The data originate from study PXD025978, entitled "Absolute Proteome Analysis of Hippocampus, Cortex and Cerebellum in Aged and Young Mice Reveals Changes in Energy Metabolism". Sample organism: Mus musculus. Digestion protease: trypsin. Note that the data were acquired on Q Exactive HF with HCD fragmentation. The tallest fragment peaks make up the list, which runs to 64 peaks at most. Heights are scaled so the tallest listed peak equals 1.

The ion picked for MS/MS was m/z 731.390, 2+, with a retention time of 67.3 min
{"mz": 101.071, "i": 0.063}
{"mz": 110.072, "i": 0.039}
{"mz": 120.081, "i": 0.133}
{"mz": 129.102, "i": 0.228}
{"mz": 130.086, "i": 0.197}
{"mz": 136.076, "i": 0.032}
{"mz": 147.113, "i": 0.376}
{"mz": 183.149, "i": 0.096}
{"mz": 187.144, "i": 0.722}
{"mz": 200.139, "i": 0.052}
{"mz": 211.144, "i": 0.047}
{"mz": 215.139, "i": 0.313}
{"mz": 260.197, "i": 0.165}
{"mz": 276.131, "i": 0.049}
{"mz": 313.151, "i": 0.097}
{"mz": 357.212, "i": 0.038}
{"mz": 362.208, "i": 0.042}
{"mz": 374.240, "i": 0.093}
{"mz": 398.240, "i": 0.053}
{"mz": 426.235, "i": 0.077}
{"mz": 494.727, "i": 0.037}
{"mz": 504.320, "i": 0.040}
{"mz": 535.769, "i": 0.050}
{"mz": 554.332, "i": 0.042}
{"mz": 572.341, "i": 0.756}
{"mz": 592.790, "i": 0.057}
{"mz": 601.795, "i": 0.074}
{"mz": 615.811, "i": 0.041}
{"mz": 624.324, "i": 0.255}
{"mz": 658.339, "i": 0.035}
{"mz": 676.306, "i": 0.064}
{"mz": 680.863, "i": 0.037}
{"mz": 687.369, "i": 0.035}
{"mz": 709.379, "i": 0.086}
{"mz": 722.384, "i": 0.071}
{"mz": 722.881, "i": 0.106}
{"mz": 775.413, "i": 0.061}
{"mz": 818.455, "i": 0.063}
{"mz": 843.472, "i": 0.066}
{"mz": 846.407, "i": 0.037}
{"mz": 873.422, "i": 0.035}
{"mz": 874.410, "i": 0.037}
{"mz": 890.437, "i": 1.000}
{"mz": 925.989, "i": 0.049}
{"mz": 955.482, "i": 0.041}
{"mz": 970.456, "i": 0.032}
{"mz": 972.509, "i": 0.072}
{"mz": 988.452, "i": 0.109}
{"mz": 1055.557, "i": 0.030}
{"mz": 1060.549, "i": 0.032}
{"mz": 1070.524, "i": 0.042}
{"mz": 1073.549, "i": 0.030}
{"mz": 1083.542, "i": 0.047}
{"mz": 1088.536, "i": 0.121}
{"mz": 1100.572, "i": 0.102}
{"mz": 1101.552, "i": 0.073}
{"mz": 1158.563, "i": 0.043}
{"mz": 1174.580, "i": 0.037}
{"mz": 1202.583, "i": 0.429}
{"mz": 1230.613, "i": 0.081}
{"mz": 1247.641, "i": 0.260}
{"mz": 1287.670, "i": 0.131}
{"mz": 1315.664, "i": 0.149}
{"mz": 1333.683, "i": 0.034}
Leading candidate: TIFQERDPTNIK
Conf.: secure, 99%
PTMs: none
Matched intensity: 86%
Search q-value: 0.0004
Order not fixed by the main ion series: P8-T9
Marked peaks:
{"mz": 101.071, "i": 0.063} [Q immonium]
{"mz": 110.072, "i": 0.039} [unassigned]
{"mz": 120.081, "i": 0.133} [F immonium]
{"mz": 129.102, "i": 0.228} [y1-H2O]
{"mz": 130.086, "i": 0.197} [y1-NH3]
{"mz": 136.076, "i": 0.032} [unassigned]
{"mz": 147.113, "i": 0.376} [y1]
{"mz": 183.149, "i": 0.096} [unassigned]
{"mz": 187.144, "i": 0.722} [a2]
{"mz": 200.139, "i": 0.052} [unassigned]
{"mz": 211.144, "i": 0.047} [unassigned]
{"mz": 215.139, "i": 0.313} [b2]
{"mz": 260.197, "i": 0.165} [y2]
{"mz": 276.131, "i": 0.049} [unassigned]
{"mz": 313.151, "i": 0.097} [internal-PTN]
{"mz": 357.212, "i": 0.038} [y3-NH3]
{"mz": 362.208, "i": 0.042} [b3]
{"mz": 374.240, "i": 0.093} [y3]
{"mz": 398.240, "i": 0.053} [unassigned]
{"mz": 426.235, "i": 0.077} [internal-PTNI]
{"mz": 494.727, "i": 0.037} [unassigned]
{"mz": 504.320, "i": 0.040} [unassigned]
{"mz": 535.769, "i": 0.050} [b9-H2O++]
{"mz": 554.332, "i": 0.042} [y5-H2O]
{"mz": 572.341, "i": 0.756} [y5]
{"mz": 592.790, "i": 0.057} [b10-H2O++]
{"mz": 601.795, "i": 0.074} [b10++]
{"mz": 615.811, "i": 0.041} [y10-NH3++]
{"mz": 624.324, "i": 0.255} [y10++]
{"mz": 658.339, "i": 0.035} [b11++]
{"mz": 676.306, "i": 0.064} [unassigned]
{"mz": 680.863, "i": 0.037} [y11++]
{"mz": 687.369, "i": 0.035} [y6]
{"mz": 709.379, "i": 0.086} [unassigned]
{"mz": 722.384, "i": 0.071} [precursor-H2O++]
{"mz": 722.881, "i": 0.106} [precursor-NH3++]
{"mz": 775.413, "i": 0.061} [b6]
{"mz": 818.455, "i": 0.063} [unassigned]
{"mz": 843.472, "i": 0.066} [y7]
{"mz": 846.407, "i": 0.037} [unassigned]
{"mz": 873.422, "i": 0.035} [unassigned]
{"mz": 874.410, "i": 0.037} [unassigned]
{"mz": 890.437, "i": 1.000} [b7]
{"mz": 925.989, "i": 0.049} [unassigned]
{"mz": 955.482, "i": 0.041} [y8-NH3]
{"mz": 970.456, "i": 0.032} [b8-NH3]
{"mz": 972.509, "i": 0.072} [y8]
{"mz": 988.452, "i": 0.109} [unassigned]
{"mz": 1055.557, "i": 0.030} [unassigned]
{"mz": 1060.549, "i": 0.032} [a9]
{"mz": 1070.524, "i": 0.042} [b9-H2O]
{"mz": 1073.549, "i": 0.030} [unassigned]
{"mz": 1083.542, "i": 0.047} [y9-NH3]
{"mz": 1088.536, "i": 0.121} [b9]
{"mz": 1100.572, "i": 0.102} [y9]
{"mz": 1101.552, "i": 0.073} [unassigned]
{"mz": 1158.563, "i": 0.043} [unassigned]
{"mz": 1174.580, "i": 0.037} [a10]
{"mz": 1202.583, "i": 0.429} [b10]
{"mz": 1230.613, "i": 0.081} [y10-NH3]
{"mz": 1247.641, "i": 0.260} [y10]
{"mz": 1287.670, "i": 0.131} [a11]
{"mz": 1315.664, "i": 0.149} [b11]
{"mz": 1333.683, "i": 0.034} [unassigned]